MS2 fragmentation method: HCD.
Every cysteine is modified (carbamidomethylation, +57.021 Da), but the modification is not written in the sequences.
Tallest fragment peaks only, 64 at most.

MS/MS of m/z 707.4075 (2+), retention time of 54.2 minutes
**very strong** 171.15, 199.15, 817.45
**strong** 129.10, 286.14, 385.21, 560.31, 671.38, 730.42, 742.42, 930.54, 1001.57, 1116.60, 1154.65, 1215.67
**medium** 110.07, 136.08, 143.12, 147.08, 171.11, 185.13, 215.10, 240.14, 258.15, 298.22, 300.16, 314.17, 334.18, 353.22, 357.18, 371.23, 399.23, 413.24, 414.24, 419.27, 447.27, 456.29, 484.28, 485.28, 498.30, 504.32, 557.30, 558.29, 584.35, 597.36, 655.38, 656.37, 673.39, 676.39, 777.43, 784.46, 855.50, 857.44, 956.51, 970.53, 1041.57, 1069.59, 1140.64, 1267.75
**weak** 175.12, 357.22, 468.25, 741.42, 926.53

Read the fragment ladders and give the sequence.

Precursor m/z 707.4075, charge 2+, neutral mass 1412.800 Da.

We read the y series from the C-terminus, starting from water plus a proton (19.018):
y? 147.08: +128.06 = possibly Q, or A + G (order not shown)
y? 560.31: +413.23 = an unread stretch
y? 673.39: +113.08 = L/I
y? 730.42: +57.03 = G
y? 817.45: +87.03 = S
y? 930.54: +113.09 = L/I
y? 1001.57: +71.03 = A
y? 1116.60: +115.03 = D
y? 1215.67: +99.07 = V
What remains between the final y ion and the whole peptide (MH+)? 198.14 = maybe V + V

Series: b; read from: N-terminus; start: a proton (1.007):
b2 199.15: +198.14 = maybe V + V
b3 298.22: +99.07 = V
b4 413.24: +115.02 = D
b5 484.28: +71.04 = A
b6 597.36: +113.08 = L/I
b8 741.42: +144.06 = possibly G + S (order not shown)
b? 1154.65: +413.23 = an unread stretch
b? 1267.75: +113.10 = L/I
Subtracting water and the last b ion from MH+: 128.05 = possibly Q, or A + G (order not shown)

Given the precursor mass, the b ion at 1154.65 and the y ion at 560.31 break bonds that are 300.14 apart: an unread stretch

These singly charged ions give only part of the sequence: [198.14]VDALSGL[300.14]L[128.06]. Mass does not tell L from I, so L stands for either.

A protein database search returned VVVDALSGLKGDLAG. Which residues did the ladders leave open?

- VV: calculated 198.137, observed 198.14
- KGD: calculated 300.143, observed 300.14
- AG: calculated 128.059, observed 128.06
Total: 1412.787 Da calculated, 1412.800 Da from the precursor.

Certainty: confident
Ions assigned: int GL-CO = 143.12, y_2 = 147.08, int GL = 171.11, a_2 = 171.15, int AL = 185.13, b_2 = 199.15, int VD = 215.10, int LSG-H2O = 240.14, int LSG = 258.15, int VDA = 286.14, b_3 = 298.22, int DAL = 300.16, int VVD = 314.17, y_4-H2O = 357.18, int LSGL = 371.23, int VVDA = 385.21, int VDAL = 399.23, b_4 = 413.24, int LKGD = 414.24, a_5 = 456.29, b_5 = 484.28, y_6 = 560.31, b_6 = 597.36, y_7-H2O = 655.38, y_7-NH3 = 656.37, y_7 = 673.39, y_8 = 730.42, b_8 = 741.42, y_9 = 817.45, y_10 = 930.54, y_11 = 1001.57, y_12 = 1116.60, b_12 = 1154.65, y_13 = 1215.67, b_13 = 1267.75